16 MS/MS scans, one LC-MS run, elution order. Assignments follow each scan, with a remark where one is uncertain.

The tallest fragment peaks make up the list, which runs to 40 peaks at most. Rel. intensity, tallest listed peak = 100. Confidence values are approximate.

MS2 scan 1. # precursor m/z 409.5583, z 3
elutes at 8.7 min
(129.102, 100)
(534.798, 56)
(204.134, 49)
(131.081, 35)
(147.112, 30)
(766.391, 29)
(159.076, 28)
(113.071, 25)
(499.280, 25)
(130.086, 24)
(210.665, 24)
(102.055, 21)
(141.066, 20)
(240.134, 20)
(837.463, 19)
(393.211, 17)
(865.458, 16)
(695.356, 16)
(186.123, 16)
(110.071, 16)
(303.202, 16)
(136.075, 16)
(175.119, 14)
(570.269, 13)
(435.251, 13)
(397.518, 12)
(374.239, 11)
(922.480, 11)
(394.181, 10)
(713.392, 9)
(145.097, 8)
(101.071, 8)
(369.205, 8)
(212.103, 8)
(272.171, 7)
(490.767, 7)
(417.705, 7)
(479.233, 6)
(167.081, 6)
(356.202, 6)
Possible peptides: {"GTAQRPNGAAVGK": 0.99}
Molecular formula: C50H87N19O17 | Share of listed intensity explained: 59% | Order taken from the database: G1-T2, P6-A9
Peak annotations: 147.11 -> y1, 204.13 -> y2, 303.20 -> y3, 374.24 -> y4, 713.39 -> y8, 435.25 -> y9 2+, 499.28 -> y10 2+, 534.80 -> y11 2+, 159.08 -> b2, 129.10 -> y1-H2O, 130.09 -> y1-NH3, 186.12 -> y2-H2O, 490.77 -> y10-NH3 2+, 141.07 -> b2-H2O, 212.10 -> b3-H2O, 131.08 -> a2, 356.20 -> AQR internal, 101.07 -> imm(Q)

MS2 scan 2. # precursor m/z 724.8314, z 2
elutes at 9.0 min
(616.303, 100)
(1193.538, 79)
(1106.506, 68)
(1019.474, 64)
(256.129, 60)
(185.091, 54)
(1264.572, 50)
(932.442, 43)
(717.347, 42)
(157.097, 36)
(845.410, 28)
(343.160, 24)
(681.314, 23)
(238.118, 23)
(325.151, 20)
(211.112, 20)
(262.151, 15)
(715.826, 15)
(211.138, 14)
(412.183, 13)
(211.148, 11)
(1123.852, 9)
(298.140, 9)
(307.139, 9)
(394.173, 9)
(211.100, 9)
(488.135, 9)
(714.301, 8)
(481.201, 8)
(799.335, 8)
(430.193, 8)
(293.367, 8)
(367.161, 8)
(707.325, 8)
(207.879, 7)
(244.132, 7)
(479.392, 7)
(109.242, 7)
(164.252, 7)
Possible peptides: {"SPASSSSQTPEQSR": 0.99}
Molecular formula: C56H93N19O26 | Share of listed intensity explained: 82% | Order taken from the database: P10-Q12, S13-R14
Peak annotations: 262.15 -> y2, 616.30 -> y5, 717.35 -> y6, 845.41 -> y7, 932.44 -> y8, 1019.47 -> y9, 1106.51 -> y10, 1193.54 -> y11, 1264.57 -> y12, 681.31 -> y13 2+, 185.09 -> b2, 256.13 -> b3, 343.16 -> b4, 430.19 -> b5, 238.12 -> b3-H2O, 325.15 -> b4-H2O, 412.18 -> b5-H2O, 714.30 -> b8-H2O, 157.10 -> a2, 715.83 -> prec-H2O 2+

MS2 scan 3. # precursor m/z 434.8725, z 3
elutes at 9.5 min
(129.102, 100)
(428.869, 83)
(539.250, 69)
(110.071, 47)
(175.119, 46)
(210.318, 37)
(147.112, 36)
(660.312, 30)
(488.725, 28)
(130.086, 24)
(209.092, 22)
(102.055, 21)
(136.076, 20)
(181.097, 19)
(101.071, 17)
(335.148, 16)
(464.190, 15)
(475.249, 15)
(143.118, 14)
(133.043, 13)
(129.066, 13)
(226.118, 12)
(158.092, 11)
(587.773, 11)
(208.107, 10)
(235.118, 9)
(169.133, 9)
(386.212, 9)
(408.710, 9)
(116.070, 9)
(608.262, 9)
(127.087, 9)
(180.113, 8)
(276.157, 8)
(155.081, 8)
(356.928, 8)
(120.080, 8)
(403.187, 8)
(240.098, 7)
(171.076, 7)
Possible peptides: {"QPTC(cam)RPVEC(cam)R": 0.99}
Molecular formula: C51H87N19O17S2 | Share of listed intensity explained: 48% | Order taken from the database: P6-V7
Peak annotations: 175.12 -> y1, 335.15 -> y2, 464.19 -> y3, 660.31 -> y5, 408.71 -> y6 2+, 488.73 -> y7 2+, 539.25 -> y8 2+, 587.77 -> y9 2+, 226.12 -> b2, 158.09 -> y1-NH3, 208.11 -> b2-H2O, 209.09 -> b2-NH3, 101.07 -> a1, 428.87 -> prec-H2O 3+, 102.06 -> imm(E), 133.04 -> imm(C(cam))

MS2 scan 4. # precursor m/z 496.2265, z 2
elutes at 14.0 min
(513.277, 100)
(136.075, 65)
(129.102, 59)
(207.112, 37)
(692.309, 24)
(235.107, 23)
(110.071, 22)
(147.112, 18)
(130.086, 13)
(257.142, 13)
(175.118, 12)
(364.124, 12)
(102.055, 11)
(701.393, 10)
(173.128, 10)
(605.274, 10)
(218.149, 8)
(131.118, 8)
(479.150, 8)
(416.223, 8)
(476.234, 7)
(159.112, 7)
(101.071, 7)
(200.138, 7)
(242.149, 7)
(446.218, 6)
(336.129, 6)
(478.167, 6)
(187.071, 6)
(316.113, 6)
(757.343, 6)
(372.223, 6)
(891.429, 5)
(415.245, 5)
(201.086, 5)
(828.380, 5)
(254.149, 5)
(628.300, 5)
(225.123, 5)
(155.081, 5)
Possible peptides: {"YAEDPPSGR": 0.99}
Molecular formula: C42H62N12O16 | Share of listed intensity explained: 50% | Order taken from the database: P6-G8
Peak annotations: 175.12 -> y1, 416.22 -> y4, 513.28 -> y5, 257.14 -> y5 2+, 628.30 -> y6, 757.34 -> y7, 828.38 -> y8, 235.11 -> b2, 207.11 -> a2, 201.09 -> AE internal, 316.11 -> AED internal, 102.06 -> imm(E), 136.08 -> imm(Y)

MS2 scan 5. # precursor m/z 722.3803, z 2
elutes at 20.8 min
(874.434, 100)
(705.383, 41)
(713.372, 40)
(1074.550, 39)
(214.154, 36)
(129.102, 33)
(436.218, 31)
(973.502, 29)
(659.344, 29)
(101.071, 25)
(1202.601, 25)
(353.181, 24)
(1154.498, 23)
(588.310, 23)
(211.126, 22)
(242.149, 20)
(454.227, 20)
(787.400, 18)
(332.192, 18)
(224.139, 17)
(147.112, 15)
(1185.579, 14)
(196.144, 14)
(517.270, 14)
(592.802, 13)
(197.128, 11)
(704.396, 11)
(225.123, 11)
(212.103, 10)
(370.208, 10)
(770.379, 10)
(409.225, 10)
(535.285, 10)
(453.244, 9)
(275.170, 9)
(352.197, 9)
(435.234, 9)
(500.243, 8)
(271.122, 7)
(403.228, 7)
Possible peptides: {"QLQTVSQAANAGGAK": 0.99}
Molecular formula: C59H102N20O22 | Share of listed intensity explained: 76% | Order taken from the database: Q1-L2, G13-A14
Peak annotations: 147.11 -> y1, 275.17 -> y3, 332.19 -> y4, 403.23 -> y5, 517.27 -> y6, 588.31 -> y7, 659.34 -> y8, 787.40 -> y9, 874.43 -> y10, 973.50 -> y11, 1074.55 -> y12, 1202.60 -> y13, 242.15 -> b2, 370.21 -> b3, 129.10 -> y1-H2O, 500.24 -> y6-NH3, 770.38 -> y9-NH3, 1185.58 -> y13-NH3, 592.80 -> y13-H2O 2+, 224.14 -> b2-H2O, 225.12 -> b2-NH3, 352.20 -> b3-H2O, 353.18 -> b3-NH3, 453.24 -> b4-H2O, 454.23 -> b4-NH3, 101.07 -> a1, 214.15 -> a2, 713.37 -> prec-H2O 2+

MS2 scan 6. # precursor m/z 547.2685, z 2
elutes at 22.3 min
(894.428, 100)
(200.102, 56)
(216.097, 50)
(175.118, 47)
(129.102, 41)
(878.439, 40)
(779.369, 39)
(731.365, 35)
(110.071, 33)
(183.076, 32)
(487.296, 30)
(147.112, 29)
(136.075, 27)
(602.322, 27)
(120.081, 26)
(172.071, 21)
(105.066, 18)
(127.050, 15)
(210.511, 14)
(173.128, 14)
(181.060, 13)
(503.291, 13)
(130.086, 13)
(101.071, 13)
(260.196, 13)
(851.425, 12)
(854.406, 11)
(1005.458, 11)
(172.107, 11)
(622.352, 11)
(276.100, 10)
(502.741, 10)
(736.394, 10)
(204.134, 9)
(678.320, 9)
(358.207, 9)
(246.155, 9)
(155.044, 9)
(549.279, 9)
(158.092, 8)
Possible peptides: {"AQYEDQLAR": 0.95}
Molecular formula: C46H72N14O17 | Share of listed intensity explained: 46% | Order taken from the database: A1-Q2, Q6-L7
Peak annotations: 175.12 -> y1, 246.16 -> y2, 487.30 -> y4, 602.32 -> y5, 731.37 -> y6, 894.43 -> y7, 200.10 -> b2, 158.09 -> y1-NH3, 1005.46 -> y8-NH3, 502.74 -> y8-H2O 2+, 183.08 -> b2-NH3, 172.11 -> a2, 101.07 -> imm(Q), 136.08 -> imm(Y)

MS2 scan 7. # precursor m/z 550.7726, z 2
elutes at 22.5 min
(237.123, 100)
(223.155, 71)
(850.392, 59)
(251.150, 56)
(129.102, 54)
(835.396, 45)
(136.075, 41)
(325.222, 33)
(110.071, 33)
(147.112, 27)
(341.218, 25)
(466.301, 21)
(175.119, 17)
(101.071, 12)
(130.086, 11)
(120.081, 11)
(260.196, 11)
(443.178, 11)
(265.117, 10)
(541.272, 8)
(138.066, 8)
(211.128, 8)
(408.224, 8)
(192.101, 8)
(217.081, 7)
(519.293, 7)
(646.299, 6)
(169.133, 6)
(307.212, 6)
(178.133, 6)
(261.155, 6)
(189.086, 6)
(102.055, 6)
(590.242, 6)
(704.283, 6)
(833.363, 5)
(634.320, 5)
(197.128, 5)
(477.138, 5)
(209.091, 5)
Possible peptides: {"HLPTEDFNK": 0.99}
Molecular formula: C49H73N13O16 | Share of listed intensity explained: 47% | Order taken from the database: H1-L2, P3-D6
Peak annotations: 147.11 -> y1, 261.16 -> y2, 408.22 -> y3, 850.39 -> y7, 251.15 -> b2, 129.10 -> y1-H2O, 130.09 -> y1-NH3, 833.36 -> y7-NH3, 223.16 -> a2, 443.18 -> PTED internal, 590.24 -> PTEDF internal, 704.28 -> PTEDFN internal, 102.06 -> imm(E), 110.07 -> imm(H), 120.08 -> imm(F)

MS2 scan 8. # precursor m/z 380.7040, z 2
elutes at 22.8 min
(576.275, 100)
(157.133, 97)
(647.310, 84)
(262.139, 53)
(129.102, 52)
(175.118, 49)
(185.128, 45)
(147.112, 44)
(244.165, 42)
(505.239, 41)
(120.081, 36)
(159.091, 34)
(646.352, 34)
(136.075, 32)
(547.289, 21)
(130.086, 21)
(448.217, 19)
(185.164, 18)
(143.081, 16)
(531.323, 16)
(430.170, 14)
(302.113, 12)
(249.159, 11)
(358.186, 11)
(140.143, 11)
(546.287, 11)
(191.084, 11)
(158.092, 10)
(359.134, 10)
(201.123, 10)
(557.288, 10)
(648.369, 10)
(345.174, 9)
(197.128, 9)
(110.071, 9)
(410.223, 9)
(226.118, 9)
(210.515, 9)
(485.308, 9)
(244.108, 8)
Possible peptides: {"LAAGWDK": 0.99}
Molecular formula: C35H53N9O10 | Share of listed intensity explained: 62% | Order taken from the database: none
Peak annotations: 147.11 -> y1, 262.14 -> y2, 448.22 -> y3, 505.24 -> y4, 576.28 -> y5, 647.31 -> y6, 185.13 -> b2, 129.10 -> y1-H2O, 130.09 -> y1-NH3, 157.13 -> a2, 143.08 -> AA internal, 244.11 -> GW internal, 302.11 -> WD internal, 359.13 -> GWD internal, 430.17 -> AGWD internal, 159.09 -> imm(W)

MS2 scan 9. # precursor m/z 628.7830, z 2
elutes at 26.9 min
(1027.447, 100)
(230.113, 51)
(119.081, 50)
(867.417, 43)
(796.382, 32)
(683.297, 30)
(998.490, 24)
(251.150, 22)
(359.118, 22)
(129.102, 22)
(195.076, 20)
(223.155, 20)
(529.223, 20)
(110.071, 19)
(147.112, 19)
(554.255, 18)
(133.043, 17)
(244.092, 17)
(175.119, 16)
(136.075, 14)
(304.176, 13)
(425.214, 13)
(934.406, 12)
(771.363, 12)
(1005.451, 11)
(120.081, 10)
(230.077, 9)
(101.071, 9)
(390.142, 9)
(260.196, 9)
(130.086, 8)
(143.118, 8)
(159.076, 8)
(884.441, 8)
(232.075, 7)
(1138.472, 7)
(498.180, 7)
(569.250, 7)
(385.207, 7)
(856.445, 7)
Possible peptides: {"TQC(cam)ALEEYSR": 0.99}
Molecular formula: C51H81N15O20S | Share of listed intensity explained: 49% | Order taken from the database: T1-Q2, Y8-S9
Peak annotations: 175.12 -> y1, 425.21 -> y3, 554.26 -> y4, 683.30 -> y5, 796.38 -> y6, 867.42 -> y7, 1027.45 -> y8, 230.11 -> b2, 390.14 -> b3, 1138.47 -> y9-NH3, 569.25 -> y9-H2O 2+, 232.08 -> C(cam)A internal, 101.07 -> imm(Q), 133.04 -> imm(C(cam)), 136.08 -> imm(Y)

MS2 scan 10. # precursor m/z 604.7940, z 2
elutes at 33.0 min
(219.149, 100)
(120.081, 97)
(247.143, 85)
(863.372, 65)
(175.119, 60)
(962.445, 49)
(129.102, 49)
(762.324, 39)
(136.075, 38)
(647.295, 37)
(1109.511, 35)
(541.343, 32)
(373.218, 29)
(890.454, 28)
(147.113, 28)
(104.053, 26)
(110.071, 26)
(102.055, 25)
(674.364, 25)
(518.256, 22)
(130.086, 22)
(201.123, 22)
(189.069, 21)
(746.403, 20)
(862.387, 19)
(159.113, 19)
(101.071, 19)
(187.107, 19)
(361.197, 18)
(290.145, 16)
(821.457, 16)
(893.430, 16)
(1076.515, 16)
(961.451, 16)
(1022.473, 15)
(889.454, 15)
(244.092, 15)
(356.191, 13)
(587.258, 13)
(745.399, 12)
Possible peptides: {"VSEDLNQEFK": 0.90}
Molecular formula: C52H81N13O20 | Share of listed intensity explained: 29% | Order taken from the database: D4-F9
Peak annotations: 147.11 -> y1, 893.43 -> y7, 1022.47 -> y8, 1109.51 -> y9, 187.11 -> b2, 129.10 -> y1-H2O, 130.09 -> y1-NH3, 159.11 -> a2, 356.19 -> LNQ internal, 101.07 -> imm(Q), 102.06 -> imm(E), 120.08 -> imm(F)

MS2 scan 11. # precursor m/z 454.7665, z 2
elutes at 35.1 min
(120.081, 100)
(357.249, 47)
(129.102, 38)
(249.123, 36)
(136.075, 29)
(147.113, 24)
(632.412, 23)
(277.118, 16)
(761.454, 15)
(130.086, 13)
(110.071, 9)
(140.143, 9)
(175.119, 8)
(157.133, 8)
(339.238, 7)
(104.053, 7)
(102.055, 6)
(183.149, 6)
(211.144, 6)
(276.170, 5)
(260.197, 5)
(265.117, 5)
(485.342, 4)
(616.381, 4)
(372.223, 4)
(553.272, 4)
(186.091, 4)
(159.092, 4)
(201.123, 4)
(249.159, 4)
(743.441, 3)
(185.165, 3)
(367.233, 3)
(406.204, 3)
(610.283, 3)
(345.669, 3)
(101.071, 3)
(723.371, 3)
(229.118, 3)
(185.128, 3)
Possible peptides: {"FEFKPLK": 0.99}
Molecular formula: C46H69N9O10 | Share of listed intensity explained: 74% | Order taken from the database: none
Peak annotations: 147.11 -> y1, 260.20 -> y2, 357.25 -> y3, 485.34 -> y4, 632.41 -> y5, 761.45 -> y6, 277.12 -> b2, 129.10 -> y1-H2O, 130.09 -> y1-NH3, 339.24 -> y3-H2O, 743.44 -> y6-H2O, 372.22 -> y6-H2O 2+, 249.12 -> a2, 183.15 -> PL-CO internal, 211.14 -> PL internal, 276.17 -> FK internal, 102.06 -> imm(E), 120.08 -> imm(F)

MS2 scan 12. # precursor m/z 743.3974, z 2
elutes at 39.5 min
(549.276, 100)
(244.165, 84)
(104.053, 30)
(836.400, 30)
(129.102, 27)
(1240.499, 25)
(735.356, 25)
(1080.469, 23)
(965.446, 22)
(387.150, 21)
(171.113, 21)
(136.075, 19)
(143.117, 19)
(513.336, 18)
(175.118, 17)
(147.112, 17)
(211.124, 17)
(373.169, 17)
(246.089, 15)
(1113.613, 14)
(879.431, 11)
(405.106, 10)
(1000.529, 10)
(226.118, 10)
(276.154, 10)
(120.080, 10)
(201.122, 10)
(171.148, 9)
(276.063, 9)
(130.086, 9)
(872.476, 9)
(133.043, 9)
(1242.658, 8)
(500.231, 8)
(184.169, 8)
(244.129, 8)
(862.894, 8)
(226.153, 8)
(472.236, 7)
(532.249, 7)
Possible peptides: {"DKEIQELQNQLK": 0.90}
Molecular formula: C63H108N18O23 | Share of listed intensity explained: 17% | Order taken from the database: D1-K2, E6-L11
Peak annotations: 147.11 -> y1, 872.48 -> y7, 1000.53 -> y8, 1113.61 -> y9, 1242.66 -> y10, 244.13 -> b2, 373.17 -> b3, 129.10 -> y1-H2O, 130.09 -> y1-NH3, 226.12 -> b2-H2O
Another precursor seems to contribute: MNC(cam)DETWPNYR, 2+, precursor 743.30. Ions: 175.12 -> y1, 246.09 -> b2, 549.28 -> y4, 735.36 -> y5, 836.40 -> y6, 965.45 -> y7, 1080.47 -> y8, 1240.50 -> y9

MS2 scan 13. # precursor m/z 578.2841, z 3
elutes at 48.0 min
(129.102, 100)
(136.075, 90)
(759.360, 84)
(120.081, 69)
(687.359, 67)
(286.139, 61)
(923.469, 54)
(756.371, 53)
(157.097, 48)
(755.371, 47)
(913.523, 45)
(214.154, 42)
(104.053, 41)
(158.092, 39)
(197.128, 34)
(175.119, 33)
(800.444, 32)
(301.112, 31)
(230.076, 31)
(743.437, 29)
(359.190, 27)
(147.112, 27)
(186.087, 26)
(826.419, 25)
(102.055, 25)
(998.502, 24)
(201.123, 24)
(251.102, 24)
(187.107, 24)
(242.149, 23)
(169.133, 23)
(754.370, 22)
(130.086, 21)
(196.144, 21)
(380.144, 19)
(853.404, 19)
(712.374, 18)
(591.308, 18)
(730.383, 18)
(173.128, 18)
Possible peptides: {"NAPVNENAPNFNIYR": 0.45, "NAPVNENAPNFNLYR": 0.45}
The I/L forms fit the peaks equally well.
Peak annotations (first sequence): 175.12 -> y1, 712.37 -> y5, 826.42 -> y6, 923.47 -> y7, 186.09 -> b2, 158.09 -> a2, 102.06 -> imm(E), 120.08 -> imm(F), 136.08 -> imm(Y)

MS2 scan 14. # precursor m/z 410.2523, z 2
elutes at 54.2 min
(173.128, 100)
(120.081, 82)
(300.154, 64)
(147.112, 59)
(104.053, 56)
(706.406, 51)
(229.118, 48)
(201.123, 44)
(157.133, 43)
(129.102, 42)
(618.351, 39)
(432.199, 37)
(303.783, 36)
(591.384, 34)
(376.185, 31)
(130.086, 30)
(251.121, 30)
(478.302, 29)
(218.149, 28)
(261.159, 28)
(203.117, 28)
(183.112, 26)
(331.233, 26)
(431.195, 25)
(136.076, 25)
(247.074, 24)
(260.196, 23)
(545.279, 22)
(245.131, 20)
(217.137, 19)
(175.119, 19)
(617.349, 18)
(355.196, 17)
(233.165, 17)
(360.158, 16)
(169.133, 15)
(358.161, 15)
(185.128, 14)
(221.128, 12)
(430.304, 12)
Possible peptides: {"LDIFLAK": 0.50, "LDIFIAK": 0.50}
The I/L forms fit the peaks equally well.
Peak annotations (first sequence): 147.11 -> y1, 218.15 -> y2, 331.23 -> y3, 478.30 -> y4, 591.38 -> y5, 706.41 -> y6, 229.12 -> b2, 129.10 -> y1-H2O, 130.09 -> y1-NH3, 201.12 -> a2, 376.19 -> DIF internal, 120.08 -> imm(F)

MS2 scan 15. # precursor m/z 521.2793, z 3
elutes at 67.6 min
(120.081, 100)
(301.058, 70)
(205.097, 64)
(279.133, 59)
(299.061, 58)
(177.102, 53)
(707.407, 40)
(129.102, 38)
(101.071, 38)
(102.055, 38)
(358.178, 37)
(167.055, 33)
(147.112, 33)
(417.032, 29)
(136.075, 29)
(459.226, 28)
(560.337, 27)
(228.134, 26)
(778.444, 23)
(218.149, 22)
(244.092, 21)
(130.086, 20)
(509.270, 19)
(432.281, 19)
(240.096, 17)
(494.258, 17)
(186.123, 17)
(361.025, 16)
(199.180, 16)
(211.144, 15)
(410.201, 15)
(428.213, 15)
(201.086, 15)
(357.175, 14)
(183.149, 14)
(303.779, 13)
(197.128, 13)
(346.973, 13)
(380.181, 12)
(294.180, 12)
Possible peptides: {"EAINVEQAFQTIAK": 0.99}
Molecular formula: C69H112N18O23 | Share of listed intensity explained: 41% | Order taken from the database: E1-A2, I3-N4, V5-Q7, T11-I12
Peak annotations: 147.11 -> y1, 218.15 -> y2, 432.28 -> y4, 560.34 -> y5, 707.41 -> y6, 778.44 -> y7, 201.09 -> b2, 428.21 -> b4, 129.10 -> y1-H2O, 130.09 -> y1-NH3, 410.20 -> b4-H2O, 509.27 -> b5-H2O, 102.06 -> a1, 357.18 -> VEQ internal, 101.07 -> imm(Q), 120.08 -> imm(F)

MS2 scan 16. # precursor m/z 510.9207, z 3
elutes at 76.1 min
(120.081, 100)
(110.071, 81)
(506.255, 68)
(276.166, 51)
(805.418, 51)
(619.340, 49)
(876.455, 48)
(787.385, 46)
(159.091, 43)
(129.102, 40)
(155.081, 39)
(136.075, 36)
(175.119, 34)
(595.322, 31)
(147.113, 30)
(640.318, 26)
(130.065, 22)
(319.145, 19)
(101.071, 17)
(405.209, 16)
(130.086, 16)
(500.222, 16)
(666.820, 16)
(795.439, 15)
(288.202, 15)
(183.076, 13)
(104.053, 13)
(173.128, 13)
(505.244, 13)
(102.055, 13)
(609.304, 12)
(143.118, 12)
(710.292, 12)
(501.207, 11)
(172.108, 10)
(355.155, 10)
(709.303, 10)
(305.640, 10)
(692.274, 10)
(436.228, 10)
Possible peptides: {"QANGFHAWLTETR": 0.99}
Molecular formula: C68H99N21O20 | Share of listed intensity explained: 62% | Order taken from the database: Q1-N3, G4-H6
Peak annotations: 175.12 -> y1, 276.17 -> y2, 405.21 -> y3, 506.26 -> y4, 619.34 -> y5, 805.42 -> y6, 876.46 -> y7, 609.30 -> y10 2+, 183.08 -> b2-NH3, 500.22 -> b5-H2O, 501.21 -> b5-NH3, 319.15 -> b6-H2O 2+, 709.30 -> b7-NH3, 355.16 -> b7-NH3 2+, 101.07 -> a1, 172.11 -> a2, 505.24 -> prec-NH3 3+, 102.06 -> imm(E), 110.07 -> imm(H), 120.08 -> imm(F), 159.09 -> imm(W)

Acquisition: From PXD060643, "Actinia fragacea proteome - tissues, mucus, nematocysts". Taxonomy: Actinia fragacea. Conditions of this sample: material: nematocysts; extract: SDT buffer protein extract, trypsin digest. Proteolysis was carried out with trypsin. Measurements were performed with Q Exactive HF as the instrument.